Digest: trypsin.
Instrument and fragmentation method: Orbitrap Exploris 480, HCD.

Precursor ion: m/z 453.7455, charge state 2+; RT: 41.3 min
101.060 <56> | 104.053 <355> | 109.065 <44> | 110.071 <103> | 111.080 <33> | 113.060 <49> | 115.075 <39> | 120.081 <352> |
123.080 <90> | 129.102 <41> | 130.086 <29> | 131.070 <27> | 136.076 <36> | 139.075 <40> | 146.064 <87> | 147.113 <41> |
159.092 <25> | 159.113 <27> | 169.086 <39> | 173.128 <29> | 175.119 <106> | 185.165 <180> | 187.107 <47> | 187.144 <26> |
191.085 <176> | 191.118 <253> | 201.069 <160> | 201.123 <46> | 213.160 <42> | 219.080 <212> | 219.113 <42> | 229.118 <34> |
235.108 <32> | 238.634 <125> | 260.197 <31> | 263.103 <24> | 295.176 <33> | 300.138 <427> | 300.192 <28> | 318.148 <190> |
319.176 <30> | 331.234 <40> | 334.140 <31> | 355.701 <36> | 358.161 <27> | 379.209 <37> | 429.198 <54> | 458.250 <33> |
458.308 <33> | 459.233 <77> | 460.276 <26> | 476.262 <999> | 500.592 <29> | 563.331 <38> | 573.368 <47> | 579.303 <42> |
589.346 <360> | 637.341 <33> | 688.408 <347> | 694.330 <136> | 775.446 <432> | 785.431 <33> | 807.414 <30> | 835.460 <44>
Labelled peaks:
- y1 +R, 175.12
- y3 +FG, 379.21
- y4 +P, 476.26
- y4++, 238.63
- y5 +L, 589.35
- y5++, 295.18
- y6 +V, 688.41
- y7 +S, 775.45
- b2 +MS, 219.08
- b3 +V, 318.15
- y4-H2O, 458.25
- y4-NH3, 459.23
- b2-H2O, 201.07
- b3-H2O, 300.14
- a2, 191.09
- internal SV-CO, 159.11
- internal VL-CO, 185.17
- internal SV, 187.11
- internal VL, 213.16
- internal SVL, 300.19
- imm(M), 104.05
- imm(F), 120.08
Peptide: MSVLPFGR (confidence 0.99)
Modifications: none; Monoisotopic mass: 905.4793 Da; Bond coverage: 6 of 7; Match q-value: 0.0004; Organism: Streptomyces albidoflavus; Measured neutral mass: 905.476 Da